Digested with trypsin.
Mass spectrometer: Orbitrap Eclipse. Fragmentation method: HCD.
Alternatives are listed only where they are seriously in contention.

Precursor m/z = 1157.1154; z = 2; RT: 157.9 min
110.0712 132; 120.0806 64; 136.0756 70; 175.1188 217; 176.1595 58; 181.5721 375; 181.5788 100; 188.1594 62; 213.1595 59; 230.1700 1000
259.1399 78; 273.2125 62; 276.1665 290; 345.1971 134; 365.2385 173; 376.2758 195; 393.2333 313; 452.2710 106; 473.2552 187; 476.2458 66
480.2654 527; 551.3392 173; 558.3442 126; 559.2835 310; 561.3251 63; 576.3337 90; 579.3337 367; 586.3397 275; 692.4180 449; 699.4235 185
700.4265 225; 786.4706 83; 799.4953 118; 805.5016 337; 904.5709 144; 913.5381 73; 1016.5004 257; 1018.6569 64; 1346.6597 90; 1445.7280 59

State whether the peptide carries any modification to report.
Yes. Modification entry: a TMT 6/10/11-plex tag on the N-terminus and oxidation on M15.

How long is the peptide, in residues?
The peptide is 19 residues long.

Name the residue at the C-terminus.
R (arginine).

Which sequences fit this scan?
1. [+229.1629]-YSVLLVLTDGVVSDM[+15.9949]AETR (firm, 99%)

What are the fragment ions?
tag ion 230.1700; b2 480.2654; b4 692.4180; b3 579.3337; b5 805.5016; b1 393.2333; y5-64 559.2835; y2 276.1665; y10-64 1016.5004; y1 175.1188; a1 365.2385; a3 551.3392; b6 904.5709; a2 452.2710; y2-17 259.1399; Y immonium 136.0756; y4 476.2458; b3-18 561.3251; VL internal 213.1595

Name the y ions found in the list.
y1, y2 and y4.